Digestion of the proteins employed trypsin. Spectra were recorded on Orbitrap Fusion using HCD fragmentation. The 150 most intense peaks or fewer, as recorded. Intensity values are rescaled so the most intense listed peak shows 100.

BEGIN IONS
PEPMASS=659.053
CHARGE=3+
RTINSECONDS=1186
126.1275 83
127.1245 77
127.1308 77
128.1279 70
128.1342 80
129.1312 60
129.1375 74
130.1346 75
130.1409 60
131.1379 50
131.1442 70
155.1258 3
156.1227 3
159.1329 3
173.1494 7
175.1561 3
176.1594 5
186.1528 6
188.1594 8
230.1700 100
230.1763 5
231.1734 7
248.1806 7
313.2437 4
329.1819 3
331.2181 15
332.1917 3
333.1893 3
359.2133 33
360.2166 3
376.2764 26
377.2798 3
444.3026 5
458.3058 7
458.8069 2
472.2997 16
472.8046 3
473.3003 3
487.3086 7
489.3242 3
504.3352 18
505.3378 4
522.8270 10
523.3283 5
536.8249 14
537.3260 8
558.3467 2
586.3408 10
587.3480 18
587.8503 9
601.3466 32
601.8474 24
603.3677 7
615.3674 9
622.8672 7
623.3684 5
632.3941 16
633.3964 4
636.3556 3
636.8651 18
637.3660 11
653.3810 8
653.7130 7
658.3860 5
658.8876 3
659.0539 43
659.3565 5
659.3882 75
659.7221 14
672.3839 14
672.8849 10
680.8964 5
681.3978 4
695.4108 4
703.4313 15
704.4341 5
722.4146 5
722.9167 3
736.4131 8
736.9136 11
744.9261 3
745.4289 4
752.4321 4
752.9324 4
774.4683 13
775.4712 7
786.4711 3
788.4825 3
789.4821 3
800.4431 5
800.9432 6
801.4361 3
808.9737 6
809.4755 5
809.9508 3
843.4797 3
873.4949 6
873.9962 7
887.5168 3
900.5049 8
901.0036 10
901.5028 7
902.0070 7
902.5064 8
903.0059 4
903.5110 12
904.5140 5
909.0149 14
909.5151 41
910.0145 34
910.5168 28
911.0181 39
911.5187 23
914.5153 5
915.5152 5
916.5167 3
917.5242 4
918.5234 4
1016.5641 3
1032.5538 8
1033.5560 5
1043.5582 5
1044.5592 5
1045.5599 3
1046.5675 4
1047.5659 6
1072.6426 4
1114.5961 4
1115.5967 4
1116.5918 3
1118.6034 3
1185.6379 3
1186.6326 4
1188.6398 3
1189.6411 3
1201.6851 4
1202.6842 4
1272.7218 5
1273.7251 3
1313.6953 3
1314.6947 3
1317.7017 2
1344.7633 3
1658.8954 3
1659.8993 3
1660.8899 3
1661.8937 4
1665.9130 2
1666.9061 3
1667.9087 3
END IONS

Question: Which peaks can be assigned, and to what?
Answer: [(376.2764, "y1"), (504.3352, "y2"), (632.3941, "y3"), (703.4313, "y4"), (774.4683, "y5"), (903.5110, "y6"), (1032.5538, "y7"), (695.4108, "y8^2"), (752.4321, "y9^2"), (808.9737, "y10^2"), (359.2133, "b1"), (472.2997, "b2"), (586.3408, "b3"), (1072.6426, "b5"), (536.8249, "b5^2"), (1201.6851, "b6"), (601.3466, "b6^2"), (1272.7218, "b7"), (636.8651, "b7^2"), (672.3839, "b8^2"), (736.4131, "b9^2"), (800.4431, "b10^2"), (487.3086, "y2-17"), (615.3674, "y3-17"), (331.2181, "a1"), (444.3026, "a2"), (558.3467, "a3"), (653.3810, "precursor-17^3"), (659.0539, "precursor^3"), (230.1700, "tag ion"), (126.1275, "tag reporter"), (127.1245, "tag reporter"), (127.1308, "tag reporter"), (128.1279, "tag reporter"), (128.1342, "tag reporter"), (129.1312, "tag reporter"), (129.1375, "tag reporter"), (130.1346, "tag reporter"), (130.1409, "tag reporter"), (131.1379, "tag reporter"), (131.1442, "tag reporter"), (231.1734, "tag ion iso1"), (360.2166, "b1 iso1"), (377.2798, "y1 iso1"), (473.3003, "b2 iso1"), (505.3378, "y2 iso1"), (537.3260, "b5^2 iso1"), (601.8474, "b6^2 iso1"), (633.3964, "y3 iso1"), (637.3660, "b7^2 iso1"), (653.7130, "precursor-17^3 iso1"), (659.3882, "precursor^3 iso1"), (659.7221, "precursor^3 iso2"), (672.8849, "b8^2 iso1"), (704.4341, "y4 iso1"), (736.9136, "b9^2 iso1"), (752.9324, "y9^2 iso1"), (775.4712, "y5 iso1"), (800.9432, "b10^2 iso1"), (809.4755, "y10^2 iso1"), (904.5140, "y6 iso1"), (1033.5560, "y7 iso1"), (1202.6842, "b6 iso1"), (1273.7251, "b7 iso1")]

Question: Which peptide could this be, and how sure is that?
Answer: [TMT6plex]-ELNK[TMT6plex]EEAAQQK[TMT6plex] [firm]

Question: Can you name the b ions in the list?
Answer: b1, b2, b3, b5, b6, b7, b8, b9 and b10.

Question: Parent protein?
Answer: Protein MON2 homolog (Mon2, D3ZCG3), residues 987 to 997.

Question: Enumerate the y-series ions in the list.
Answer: y1, y2, y3, y4, y5, y6, y7, y8, y9 and y10.